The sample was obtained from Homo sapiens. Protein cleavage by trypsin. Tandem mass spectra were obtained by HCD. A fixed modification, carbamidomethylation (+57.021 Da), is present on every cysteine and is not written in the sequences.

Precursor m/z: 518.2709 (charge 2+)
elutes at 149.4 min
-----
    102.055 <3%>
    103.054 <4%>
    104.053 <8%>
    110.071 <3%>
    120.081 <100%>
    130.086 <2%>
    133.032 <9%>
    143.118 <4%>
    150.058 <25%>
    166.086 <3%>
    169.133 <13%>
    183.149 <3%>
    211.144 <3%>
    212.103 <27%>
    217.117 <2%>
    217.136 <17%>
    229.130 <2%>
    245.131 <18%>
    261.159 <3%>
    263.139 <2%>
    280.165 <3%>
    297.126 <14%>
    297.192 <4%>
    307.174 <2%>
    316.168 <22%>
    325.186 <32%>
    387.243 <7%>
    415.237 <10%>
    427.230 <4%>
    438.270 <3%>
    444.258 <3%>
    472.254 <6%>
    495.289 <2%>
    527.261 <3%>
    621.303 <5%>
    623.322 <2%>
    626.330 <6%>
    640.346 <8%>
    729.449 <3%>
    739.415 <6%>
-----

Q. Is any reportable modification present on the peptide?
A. None to report.

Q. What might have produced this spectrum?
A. LMAVPNLFM
Probability: 0.99

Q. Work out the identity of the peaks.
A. 150.058 [y1] | 297.126 [y2] | 621.303 [y5] | 245.131 [b2] | 316.168 [b3] | 415.237 [b4] | 626.330 [b6] | 739.415 [b7] | 217.136 [a2] | 387.243 [a4] | 212.103 [int PN] | 261.159 [int LF] | 325.186 [int PNL] | 472.254 [int PNLF] | 104.053 [imm(M)] | 120.081 [imm(F)]

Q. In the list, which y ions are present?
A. y1, y2 and y5.

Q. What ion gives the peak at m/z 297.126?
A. The ion y2 accounts for m/z 297.126: the last 2 residues (FM), charge 1+.

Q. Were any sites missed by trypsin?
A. No.

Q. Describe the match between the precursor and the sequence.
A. Using the theoretical m/z of 518.2719, one obtains an error of -2.0 ppm.